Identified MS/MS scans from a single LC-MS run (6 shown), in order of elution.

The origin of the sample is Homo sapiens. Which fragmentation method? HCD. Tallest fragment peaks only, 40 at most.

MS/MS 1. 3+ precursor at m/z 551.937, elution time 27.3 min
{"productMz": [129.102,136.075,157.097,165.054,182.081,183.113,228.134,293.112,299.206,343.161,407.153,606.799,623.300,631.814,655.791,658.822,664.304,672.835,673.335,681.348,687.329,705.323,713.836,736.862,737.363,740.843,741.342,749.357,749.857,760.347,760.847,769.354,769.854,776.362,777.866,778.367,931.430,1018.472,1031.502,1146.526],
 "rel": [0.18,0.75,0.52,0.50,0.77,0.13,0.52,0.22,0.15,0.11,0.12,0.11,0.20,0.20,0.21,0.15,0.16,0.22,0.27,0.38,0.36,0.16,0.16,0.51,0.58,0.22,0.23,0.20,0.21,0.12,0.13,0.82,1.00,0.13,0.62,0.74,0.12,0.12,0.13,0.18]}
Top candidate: VGAVDADKHHSLGGQY
Confidence: 90%
Competing matches: none close
Calculated mass: 1652.7907 Da
Species: Homo sapiens
Order not shown by the fragments: D5-G14
What each peak is:
129.102 → a(2)
136.075 → imm. Y
157.097 → b(2)
182.081 → y(1)
228.134 → b(3)
293.112 → y(2)-NH3
343.161 → internal-GAVD
407.153 → y(4)-NH3
655.791 → y(12)-NH3++
664.304 → y(12)++
672.835 → b(14)++
673.335 → b(14)++ 13C
705.323 → y(13)-NH3++
713.836 → y(13)++
736.862 → b(15)++
737.363 → b(15)++ 13C
740.843 → y(14)-NH3++
741.342 → y(14)-NH3++ 13C
749.357 → y(14)++
749.857 → y(14)++ 13C
769.354 → y(15)-NH3++
769.854 → y(15)-NH3++ 13C
777.866 → y(15)++
778.367 → y(15)++ 13C

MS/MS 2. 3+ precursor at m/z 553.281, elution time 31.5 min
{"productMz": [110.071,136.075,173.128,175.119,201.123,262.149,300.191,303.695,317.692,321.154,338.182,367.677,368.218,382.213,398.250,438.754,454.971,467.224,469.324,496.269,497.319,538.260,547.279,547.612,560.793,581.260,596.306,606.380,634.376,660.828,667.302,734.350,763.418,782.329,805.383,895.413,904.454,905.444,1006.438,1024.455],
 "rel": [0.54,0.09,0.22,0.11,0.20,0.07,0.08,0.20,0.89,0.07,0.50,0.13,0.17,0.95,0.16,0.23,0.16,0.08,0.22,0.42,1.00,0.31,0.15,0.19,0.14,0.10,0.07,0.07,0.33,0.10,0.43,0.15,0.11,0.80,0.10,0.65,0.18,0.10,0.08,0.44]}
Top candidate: RQLVHELDEAEYR
Confidence: 99%
Competing matches: none close
Calculated mass: 1656.8220 Da
Species: Homo sapiens
Order not shown by the fragments: R1-L3
What each peak is:
110.071 → imm. H
136.075 → imm. Y
175.119 → y(1)
317.692 → b(5)++
321.154 → y(2)-NH3
338.182 → y(2)
382.213 → b(6)++
398.250 → b(3)
438.754 → b(7)++
467.224 → y(3)
469.324 → a(4)
496.269 → b(8)++
497.319 → b(4)
538.260 → y(4)
547.279 → precursor-H2O+++
547.612 → precursor-H2O+++ 13C
560.793 → b(9)++
581.260 → y(9)++
596.306 → b(10)++
606.380 → a(5)
634.376 → b(5)
660.828 → b(11)++
667.302 → y(5)
763.418 → b(6)
782.329 → y(6)
895.413 → y(7)
1006.438 → y(8)-H2O
1024.455 → y(8)

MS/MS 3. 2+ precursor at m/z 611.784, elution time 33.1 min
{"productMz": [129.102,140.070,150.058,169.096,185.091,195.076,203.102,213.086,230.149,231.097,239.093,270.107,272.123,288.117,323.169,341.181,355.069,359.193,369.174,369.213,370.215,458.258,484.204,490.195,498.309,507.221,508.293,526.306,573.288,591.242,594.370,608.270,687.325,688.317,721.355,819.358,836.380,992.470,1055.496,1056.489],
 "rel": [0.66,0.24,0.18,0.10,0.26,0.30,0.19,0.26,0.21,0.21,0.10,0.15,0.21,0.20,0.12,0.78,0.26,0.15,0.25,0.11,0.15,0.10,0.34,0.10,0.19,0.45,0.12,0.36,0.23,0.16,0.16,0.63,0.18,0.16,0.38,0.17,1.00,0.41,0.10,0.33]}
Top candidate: ETGVDLTKDNM
Confidence: 99%
Competing matches: none close
Calculated mass: 1221.5547 Da
Species: Homo sapiens
Order not shown by the fragments: E1-T2, K8-N10
What each peak is:
150.058 → y(1)
203.102 → a(2)
213.086 → b(2)-H2O
230.149 → internal-TK
231.097 → b(2)
270.107 → b(3)-H2O
272.123 → internal-GVD
288.117 → b(3)
369.174 → b(4)-H2O
458.258 → internal-DLTK
484.204 → b(5)-H2O
490.195 → y(4)-NH3
507.221 → y(4)
591.242 → y(5)-NH3
608.270 → y(5)
721.355 → y(6)
819.358 → y(7)-NH3
836.380 → y(7)
992.470 → y(9)
1055.496 → b(10)-H2O
1056.489 → b(10)-NH3

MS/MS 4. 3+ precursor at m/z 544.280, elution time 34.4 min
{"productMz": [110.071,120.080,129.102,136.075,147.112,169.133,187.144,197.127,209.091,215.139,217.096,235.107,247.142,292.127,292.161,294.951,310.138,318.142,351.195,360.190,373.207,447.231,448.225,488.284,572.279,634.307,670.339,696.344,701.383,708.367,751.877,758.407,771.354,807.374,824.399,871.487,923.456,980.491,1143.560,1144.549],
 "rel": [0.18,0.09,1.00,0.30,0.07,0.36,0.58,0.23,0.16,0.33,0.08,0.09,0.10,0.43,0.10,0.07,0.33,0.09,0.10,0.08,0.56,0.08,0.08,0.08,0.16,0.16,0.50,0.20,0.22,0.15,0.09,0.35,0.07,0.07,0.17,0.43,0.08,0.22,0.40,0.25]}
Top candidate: KYPVYGVQWHPEK
Confidence: 90%
Competing matches: none close
Calculated mass: 1629.8304 Da
Species: Homo sapiens
Order not shown by the fragments: P3-V4, W9-H10, P11-E12
What each peak is:
110.071 → imm. H
129.102 → y(1)-H2O
136.075 → imm. Y
147.112 → y(1)
292.161 → b(2)
360.190 → internal-YPV
373.207 → y(3)
447.231 → y(11)+++
488.284 → b(4)
572.279 → y(9)++
670.339 → y(11)++
696.344 → y(5)
708.367 → b(6)
751.877 → y(12)++
807.374 → y(6)-NH3
824.399 → y(6)
980.491 → y(8)
1143.560 → y(9)

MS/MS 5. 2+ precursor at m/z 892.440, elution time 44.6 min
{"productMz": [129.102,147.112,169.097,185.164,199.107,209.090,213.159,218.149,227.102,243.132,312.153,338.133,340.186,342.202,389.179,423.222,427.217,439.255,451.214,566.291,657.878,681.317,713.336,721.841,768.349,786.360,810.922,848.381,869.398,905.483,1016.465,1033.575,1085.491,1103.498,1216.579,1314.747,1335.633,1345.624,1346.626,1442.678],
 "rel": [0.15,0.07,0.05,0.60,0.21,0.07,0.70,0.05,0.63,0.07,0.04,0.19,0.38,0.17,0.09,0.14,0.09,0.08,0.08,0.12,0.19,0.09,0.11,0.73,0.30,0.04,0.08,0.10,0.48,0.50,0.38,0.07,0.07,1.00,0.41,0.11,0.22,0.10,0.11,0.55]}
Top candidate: VLEPEISFTSDNSFAK
Confidence: 99%
Competing matches: none close
Calculated mass: 1782.8676 Da
Species: Homo sapiens
Order not shown by the fragments: V1-L2, N12-F14
What each peak is:
129.102 → y(1)-H2O
147.112 → y(1)
185.164 → a(2)
199.107 → internal-EP-CO
209.090 → internal-EP-H2O
213.159 → b(2)
218.149 → y(2)
227.102 → internal-EP
243.132 → internal-LE
340.186 → internal-LEP
342.202 → b(3)
427.217 → internal-PEIS
439.255 → b(4)
566.291 → y(5)
681.317 → y(6)
721.841 → y(13)++
768.349 → y(7)
786.360 → y(14)++
869.398 → y(8)
1016.465 → y(9)
1085.491 → y(10)-H2O
1103.498 → y(10)
1216.579 → y(11)
1345.624 → y(12)
1346.626 → y(12) 13C
1442.678 → y(13)

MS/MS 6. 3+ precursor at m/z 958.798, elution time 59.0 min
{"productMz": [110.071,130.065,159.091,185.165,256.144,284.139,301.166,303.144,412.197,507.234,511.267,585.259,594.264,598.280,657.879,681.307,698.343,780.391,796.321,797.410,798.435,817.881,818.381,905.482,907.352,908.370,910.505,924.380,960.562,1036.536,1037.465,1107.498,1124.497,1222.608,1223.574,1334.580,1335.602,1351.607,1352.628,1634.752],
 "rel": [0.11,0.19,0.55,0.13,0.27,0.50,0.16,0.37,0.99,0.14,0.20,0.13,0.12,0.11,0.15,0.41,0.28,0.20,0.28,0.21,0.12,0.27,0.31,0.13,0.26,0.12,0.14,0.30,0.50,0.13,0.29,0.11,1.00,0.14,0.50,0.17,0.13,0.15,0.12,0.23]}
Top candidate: IVNGENAVLGSWPWQVSLQDSSGFHF
Confidence: 99%
Competing matches: none close
Calculated mass: 2873.3773 Da
Species: Homo sapiens
Order not shown by the fragments: I1-A7, G10-W12, P13-Q15, D20-S21, G23-F24, H25-F26
What each peak is:
110.071 → imm. H
159.091 → imm. W
185.165 → a(2)
256.144 → internal-WP-CO
284.139 → internal-WP
303.144 → y(2)
412.197 → internal-PWQ
507.234 → y(4)
511.267 → internal-PWQV
594.264 → y(5)
698.343 → b(7)
780.391 → b(8)-NH3
796.321 → y(7)
797.410 → b(8)
817.881 → y(14)++
818.381 → y(14)++ 13C
907.352 → y(8)-NH3
910.505 → b(9)
924.380 → y(8)
1036.536 → b(11)-H2O
1037.465 → y(9)
1124.497 → y(10)
1222.608 → b(12)-H2O
1223.574 → y(11)
1634.752 → y(14)